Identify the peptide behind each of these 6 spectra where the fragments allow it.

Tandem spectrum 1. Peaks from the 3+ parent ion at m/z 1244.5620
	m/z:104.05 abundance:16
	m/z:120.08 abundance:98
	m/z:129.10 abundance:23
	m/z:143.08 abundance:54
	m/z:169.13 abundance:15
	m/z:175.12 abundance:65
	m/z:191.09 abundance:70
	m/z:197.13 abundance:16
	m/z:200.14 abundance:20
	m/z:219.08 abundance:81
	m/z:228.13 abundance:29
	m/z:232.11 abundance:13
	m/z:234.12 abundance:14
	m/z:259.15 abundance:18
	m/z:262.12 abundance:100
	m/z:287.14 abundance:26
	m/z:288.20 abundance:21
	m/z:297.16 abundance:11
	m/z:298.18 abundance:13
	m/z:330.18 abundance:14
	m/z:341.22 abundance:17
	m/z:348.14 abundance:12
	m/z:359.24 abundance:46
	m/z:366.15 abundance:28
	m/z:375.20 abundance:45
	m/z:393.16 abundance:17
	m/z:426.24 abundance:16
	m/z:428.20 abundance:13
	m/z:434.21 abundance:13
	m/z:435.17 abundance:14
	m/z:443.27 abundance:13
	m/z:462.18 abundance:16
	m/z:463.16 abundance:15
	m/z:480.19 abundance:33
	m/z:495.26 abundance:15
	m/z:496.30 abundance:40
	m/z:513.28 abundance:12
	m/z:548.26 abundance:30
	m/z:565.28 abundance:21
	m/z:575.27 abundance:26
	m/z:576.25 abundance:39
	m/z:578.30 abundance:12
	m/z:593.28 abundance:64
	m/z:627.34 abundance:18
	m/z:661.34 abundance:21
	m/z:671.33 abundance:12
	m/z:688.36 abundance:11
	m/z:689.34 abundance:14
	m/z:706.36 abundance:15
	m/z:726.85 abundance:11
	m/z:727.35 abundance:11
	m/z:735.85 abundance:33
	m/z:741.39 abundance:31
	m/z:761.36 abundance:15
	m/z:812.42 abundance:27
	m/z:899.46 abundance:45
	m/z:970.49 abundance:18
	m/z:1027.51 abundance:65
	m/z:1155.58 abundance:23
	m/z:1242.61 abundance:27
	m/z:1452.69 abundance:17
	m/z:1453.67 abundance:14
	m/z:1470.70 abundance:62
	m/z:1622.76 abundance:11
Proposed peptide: SMFNLLC[Carbamidomethyl]VSETAQS[Phospho]PVTGASTPMSQGASANMHALR
ID confidence: toss-up
Could also be: SMFNLLC[Carbamidomethyl]VSETAQSPVTGAST[Phospho]PMSQGASANMHALR (long shot); SMFNLLC[Carbamidomethyl]VS[Phospho]ETAQSPVTGASTPMSQGASANMHALR (long shot); SMFNLLC[Carbamidomethyl]VSETAQSPVTGAS[Phospho]TPMSQGASANMHALR (long shot)
Marked peaks (top candidate): 104.05 immonium M, 120.08 immonium F, 169.13 internal PV-CO, 175.12 y1, 191.09 a2, 197.13 internal PV, 200.14 internal NL-CO, 219.08 b2, 228.13 internal NL, 234.12 internal FN-CO, 262.12 internal FN, 288.20 y2, 298.18 internal PVT, 341.22 internal NLL, 348.14 b3-H2O, 359.24 y3, 366.15 b3, 375.20 internal FNL, 393.16 internal MFN, 426.24 internal PVTGA, 462.18 b4-H2O, 463.16 b4-NH3, 480.19 b4, 496.30 y4, 565.28 a5, 575.27 b5-H2O, 576.25 b5-NH3, 593.28 b5, 627.34 y5, 688.36 b6-H2O, 689.34 b6-NH3, 706.36 b6, 726.85 y14-H2O²⁺, 727.35 y14-NH3²⁺, 735.85 y14²⁺, 741.39 y6, 812.42 y7, 899.46 y8, 970.49 y9, 1027.51 y10, 1155.58 y11, 1242.61 y12, 1452.69 y14-H2O, 1453.67 y14-NH3, 1470.70 y14

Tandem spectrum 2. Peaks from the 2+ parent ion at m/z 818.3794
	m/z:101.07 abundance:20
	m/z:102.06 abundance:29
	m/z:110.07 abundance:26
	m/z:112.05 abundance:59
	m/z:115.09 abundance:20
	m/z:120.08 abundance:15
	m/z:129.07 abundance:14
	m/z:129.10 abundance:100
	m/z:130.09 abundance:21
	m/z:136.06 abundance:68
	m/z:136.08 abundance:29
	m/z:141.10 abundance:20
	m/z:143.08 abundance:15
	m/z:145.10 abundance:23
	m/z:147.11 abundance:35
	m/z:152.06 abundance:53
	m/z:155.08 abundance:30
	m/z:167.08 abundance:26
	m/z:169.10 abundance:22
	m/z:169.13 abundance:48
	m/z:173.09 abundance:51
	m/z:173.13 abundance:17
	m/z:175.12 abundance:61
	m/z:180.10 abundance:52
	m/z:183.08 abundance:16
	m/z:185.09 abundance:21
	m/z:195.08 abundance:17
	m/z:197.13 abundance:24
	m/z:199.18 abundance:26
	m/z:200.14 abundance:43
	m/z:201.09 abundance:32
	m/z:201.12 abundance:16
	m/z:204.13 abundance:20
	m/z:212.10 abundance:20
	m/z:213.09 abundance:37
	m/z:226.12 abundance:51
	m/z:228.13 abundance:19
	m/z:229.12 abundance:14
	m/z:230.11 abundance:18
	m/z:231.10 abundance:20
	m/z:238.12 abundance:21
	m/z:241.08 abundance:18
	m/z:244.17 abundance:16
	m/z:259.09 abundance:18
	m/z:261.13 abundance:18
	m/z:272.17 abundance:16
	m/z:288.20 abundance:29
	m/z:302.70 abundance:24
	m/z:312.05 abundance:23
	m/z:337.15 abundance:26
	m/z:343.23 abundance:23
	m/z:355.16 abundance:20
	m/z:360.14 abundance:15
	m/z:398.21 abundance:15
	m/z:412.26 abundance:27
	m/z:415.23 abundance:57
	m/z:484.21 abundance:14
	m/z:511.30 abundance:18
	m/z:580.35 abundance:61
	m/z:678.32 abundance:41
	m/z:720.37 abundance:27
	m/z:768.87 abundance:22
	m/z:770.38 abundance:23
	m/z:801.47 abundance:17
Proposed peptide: EAATEEVEVPAS[Phospho]PVK
ID confidence: very likely
Marked peaks: 102.06 a1, 129.10 y1-H2O, 130.09 y1-NH3, 147.11 y1, 173.09 a2, 183.08 b2-H2O, 201.09 b2, 343.23 y3, 355.16 b4-H2O, 360.14 internal TEE, 412.26 y4-H3PO4, 484.21 b5-H2O, 580.35 y6-H3PO4, 678.32 y6

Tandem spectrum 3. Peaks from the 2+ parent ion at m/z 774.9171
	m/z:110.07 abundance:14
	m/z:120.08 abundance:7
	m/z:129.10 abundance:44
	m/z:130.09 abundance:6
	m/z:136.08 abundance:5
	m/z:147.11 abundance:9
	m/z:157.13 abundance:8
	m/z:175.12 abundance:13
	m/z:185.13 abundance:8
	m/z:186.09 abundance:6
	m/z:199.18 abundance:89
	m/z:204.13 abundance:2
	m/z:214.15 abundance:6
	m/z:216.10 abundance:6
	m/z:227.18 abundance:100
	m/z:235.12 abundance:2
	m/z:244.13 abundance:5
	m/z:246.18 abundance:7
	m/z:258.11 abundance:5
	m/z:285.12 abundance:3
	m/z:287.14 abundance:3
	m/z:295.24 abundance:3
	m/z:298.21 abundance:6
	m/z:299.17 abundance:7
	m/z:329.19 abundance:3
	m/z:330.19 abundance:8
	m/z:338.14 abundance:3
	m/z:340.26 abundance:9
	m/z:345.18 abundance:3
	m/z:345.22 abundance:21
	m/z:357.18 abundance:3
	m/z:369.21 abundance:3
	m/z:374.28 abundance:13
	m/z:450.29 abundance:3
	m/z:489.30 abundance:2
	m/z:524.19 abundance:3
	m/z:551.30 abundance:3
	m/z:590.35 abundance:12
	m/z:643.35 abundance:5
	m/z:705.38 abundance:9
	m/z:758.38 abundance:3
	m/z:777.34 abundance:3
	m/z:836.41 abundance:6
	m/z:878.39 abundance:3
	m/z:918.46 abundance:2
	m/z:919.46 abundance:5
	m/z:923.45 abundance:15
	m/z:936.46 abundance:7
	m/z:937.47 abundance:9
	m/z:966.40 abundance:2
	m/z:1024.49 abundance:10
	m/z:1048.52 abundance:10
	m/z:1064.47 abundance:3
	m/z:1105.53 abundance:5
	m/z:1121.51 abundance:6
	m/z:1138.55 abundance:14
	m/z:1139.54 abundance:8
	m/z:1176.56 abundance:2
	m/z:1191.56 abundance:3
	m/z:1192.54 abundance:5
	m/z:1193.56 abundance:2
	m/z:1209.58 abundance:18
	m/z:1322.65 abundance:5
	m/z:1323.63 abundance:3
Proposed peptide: ILIANTSMDTDKVK
ID confidence: near certain
Marked peaks: 129.10 y1-H2O, 130.09 y1-NH3, 147.11 y1, 157.13 internal IA-CO, 185.13 internal IA, 186.09 internal AN, 199.18 a2, 216.10 internal NT, 227.18 b2, 244.13 internal DK, 246.18 y2, 287.14 internal ANT, 298.21 internal LIA, 299.17 internal IAN, 340.26 b3, 374.28 y3, 489.30 y4, 590.35 y5, 705.38 y6, 836.41 y7, 923.45 y8, 1024.49 y9, 1121.51 y10-NH3, 1138.55 y10, 1191.56 y11-H2O, 1192.54 y11-NH3, 1209.58 y11, 1322.65 y12

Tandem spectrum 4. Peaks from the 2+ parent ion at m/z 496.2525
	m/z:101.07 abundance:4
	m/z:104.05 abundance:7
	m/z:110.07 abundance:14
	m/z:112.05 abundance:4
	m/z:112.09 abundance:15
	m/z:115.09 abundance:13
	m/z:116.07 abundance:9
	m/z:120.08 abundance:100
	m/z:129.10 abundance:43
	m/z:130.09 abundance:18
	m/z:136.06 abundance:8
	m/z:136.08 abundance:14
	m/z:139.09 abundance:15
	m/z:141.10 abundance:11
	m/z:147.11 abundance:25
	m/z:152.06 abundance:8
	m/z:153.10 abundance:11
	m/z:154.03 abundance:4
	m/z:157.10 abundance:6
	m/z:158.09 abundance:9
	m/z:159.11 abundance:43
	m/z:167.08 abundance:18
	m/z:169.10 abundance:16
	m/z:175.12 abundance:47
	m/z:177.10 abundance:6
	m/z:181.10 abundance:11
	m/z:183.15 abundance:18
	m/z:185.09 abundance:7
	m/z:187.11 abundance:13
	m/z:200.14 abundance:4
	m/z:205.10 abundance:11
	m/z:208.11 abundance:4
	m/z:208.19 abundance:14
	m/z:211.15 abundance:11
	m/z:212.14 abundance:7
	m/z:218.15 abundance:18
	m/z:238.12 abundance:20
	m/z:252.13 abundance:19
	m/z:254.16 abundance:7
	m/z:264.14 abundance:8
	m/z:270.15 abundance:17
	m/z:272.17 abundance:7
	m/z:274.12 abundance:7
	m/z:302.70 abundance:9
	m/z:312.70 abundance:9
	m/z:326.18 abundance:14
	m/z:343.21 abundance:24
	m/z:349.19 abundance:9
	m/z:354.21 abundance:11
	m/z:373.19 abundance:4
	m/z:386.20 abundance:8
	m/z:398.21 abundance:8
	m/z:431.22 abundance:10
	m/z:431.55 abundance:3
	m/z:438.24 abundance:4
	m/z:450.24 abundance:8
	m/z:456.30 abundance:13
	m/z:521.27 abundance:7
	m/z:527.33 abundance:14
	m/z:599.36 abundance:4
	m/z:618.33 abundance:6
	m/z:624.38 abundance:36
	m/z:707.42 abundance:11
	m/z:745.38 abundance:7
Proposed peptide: SVT[Phospho]PAIPAR
ID confidence: near certain
Marked peaks: 112.09 immonium R-NH3, 158.09 y1-NH3, 159.11 a2, 169.10 b2-H2O, 175.12 y1, 187.11 b2, 270.15 b3-H3PO4, 312.70 y6²⁺, 326.18 y3-NH3, 343.21 y3, 354.21 y7-H3PO4²⁺, 438.24 b5-H3PO4, 456.30 y4, 527.33 y5, 624.38 y6, 707.42 y7-H3PO4

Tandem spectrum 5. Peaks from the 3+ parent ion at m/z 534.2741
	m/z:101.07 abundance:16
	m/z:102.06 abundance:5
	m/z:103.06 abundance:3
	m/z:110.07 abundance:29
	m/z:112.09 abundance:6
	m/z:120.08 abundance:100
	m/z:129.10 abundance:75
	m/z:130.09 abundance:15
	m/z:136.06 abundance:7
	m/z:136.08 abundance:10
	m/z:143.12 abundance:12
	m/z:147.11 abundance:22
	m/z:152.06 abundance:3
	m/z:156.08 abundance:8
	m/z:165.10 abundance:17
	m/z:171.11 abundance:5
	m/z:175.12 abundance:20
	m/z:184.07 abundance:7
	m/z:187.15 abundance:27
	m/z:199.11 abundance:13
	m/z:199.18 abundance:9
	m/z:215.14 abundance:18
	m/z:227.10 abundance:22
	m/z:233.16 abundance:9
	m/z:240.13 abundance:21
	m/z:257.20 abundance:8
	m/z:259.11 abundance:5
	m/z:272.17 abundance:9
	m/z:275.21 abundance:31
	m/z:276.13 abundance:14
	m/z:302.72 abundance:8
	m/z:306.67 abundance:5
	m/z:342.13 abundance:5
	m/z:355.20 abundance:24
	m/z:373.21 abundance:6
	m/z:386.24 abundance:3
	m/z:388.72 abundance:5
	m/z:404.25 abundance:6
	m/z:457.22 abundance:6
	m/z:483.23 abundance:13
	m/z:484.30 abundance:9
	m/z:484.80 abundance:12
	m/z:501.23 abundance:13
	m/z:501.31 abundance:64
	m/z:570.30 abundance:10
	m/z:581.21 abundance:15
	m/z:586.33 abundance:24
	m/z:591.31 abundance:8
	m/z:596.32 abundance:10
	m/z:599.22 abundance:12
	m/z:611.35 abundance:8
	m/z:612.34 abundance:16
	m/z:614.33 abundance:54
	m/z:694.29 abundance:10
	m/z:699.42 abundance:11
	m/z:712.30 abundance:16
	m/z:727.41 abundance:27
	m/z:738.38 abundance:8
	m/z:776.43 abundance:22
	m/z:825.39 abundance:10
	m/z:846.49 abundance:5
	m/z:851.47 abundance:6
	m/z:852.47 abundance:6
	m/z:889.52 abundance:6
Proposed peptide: S[Phospho]RSSTLIFQPEKK
ID confidence: toss-up
Could also be: SRS[Phospho]STLIFQPEKK (long shot); SRSS[Phospho]TLIFQPEKK (long shot)
Marked peaks (top candidate): 101.07 immonium Q, 102.06 immonium E, 112.09 immonium R-NH3, 120.08 immonium F, 129.10 y1-H2O, 130.09 y1-NH3, 147.11 y1, 187.15 internal TL-CO, 199.11 internal PE-CO, 215.14 internal TL, 227.10 internal PE, 257.20 y2-H2O, 275.21 y2, 276.13 internal FQ, 306.67 y5-NH3²⁺, 355.20 internal PEK, 386.24 y3-H2O, 388.72 y6²⁺, 404.25 y3, 501.31 y4, 581.21 b5-H2O, 599.22 b5, 611.35 y5-H2O, 612.34 y5-NH3, 614.33 b6-H3PO4, 694.29 b6-H2O, 712.30 b6, 727.41 b7-H3PO4, 776.43 y6, 825.39 b7, 889.52 y7

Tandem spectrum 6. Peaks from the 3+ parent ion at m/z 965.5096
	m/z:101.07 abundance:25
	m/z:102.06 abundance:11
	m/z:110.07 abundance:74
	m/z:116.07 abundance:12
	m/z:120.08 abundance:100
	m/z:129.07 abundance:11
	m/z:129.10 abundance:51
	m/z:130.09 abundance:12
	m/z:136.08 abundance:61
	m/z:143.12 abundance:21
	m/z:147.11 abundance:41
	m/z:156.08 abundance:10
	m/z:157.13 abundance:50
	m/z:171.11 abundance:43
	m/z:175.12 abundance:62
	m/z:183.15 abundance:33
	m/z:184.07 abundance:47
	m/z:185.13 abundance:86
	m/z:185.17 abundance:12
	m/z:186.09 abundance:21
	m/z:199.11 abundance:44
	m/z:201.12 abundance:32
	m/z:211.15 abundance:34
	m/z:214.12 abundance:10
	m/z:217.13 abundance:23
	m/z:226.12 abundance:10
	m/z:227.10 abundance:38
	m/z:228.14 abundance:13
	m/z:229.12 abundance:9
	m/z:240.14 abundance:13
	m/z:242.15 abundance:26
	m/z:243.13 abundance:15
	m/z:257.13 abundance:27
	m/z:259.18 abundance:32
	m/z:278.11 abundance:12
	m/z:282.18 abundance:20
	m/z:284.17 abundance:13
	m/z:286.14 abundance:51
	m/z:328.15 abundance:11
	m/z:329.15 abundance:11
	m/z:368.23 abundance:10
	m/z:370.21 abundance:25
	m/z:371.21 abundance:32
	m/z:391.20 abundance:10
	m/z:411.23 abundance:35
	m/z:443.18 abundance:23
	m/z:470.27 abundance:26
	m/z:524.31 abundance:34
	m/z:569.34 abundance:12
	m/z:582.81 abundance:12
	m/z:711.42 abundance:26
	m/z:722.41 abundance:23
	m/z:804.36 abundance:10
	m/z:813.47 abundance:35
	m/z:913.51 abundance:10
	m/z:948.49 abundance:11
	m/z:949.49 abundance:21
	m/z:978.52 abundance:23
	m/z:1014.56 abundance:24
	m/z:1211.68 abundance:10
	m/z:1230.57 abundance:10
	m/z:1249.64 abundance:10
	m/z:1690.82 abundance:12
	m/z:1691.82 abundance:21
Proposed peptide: LAGQPTPIAELLPETDSFTTTAAVVSHK
ID confidence: very likely
Marked peaks: 101.07 immonium Q, 102.06 immonium E, 110.07 immonium H, 120.08 immonium F, 129.10 y1-H2O, 130.09 y1-NH3, 147.11 y1, 157.13 a2, 185.13 b2, 242.15 b3, 257.13 internal AGQ, 282.18 internal PIA, 284.17 y2, 328.15 internal PET, 370.21 b4, 371.21 y3, 411.23 internal PIAE, 443.18 internal PETD, 470.27 y4, 524.31 internal PIAEL, 569.34 y5, 711.42 y7, 913.51 y9, 978.52 b10, 1014.56 y10, 1690.82 y16, 1691.82 y16 isotope

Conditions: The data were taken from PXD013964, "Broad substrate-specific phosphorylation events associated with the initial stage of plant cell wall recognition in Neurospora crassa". The material is from Neurospora crassa. Proteolytic enzyme: trypsin. Instrument used: Q Exactive.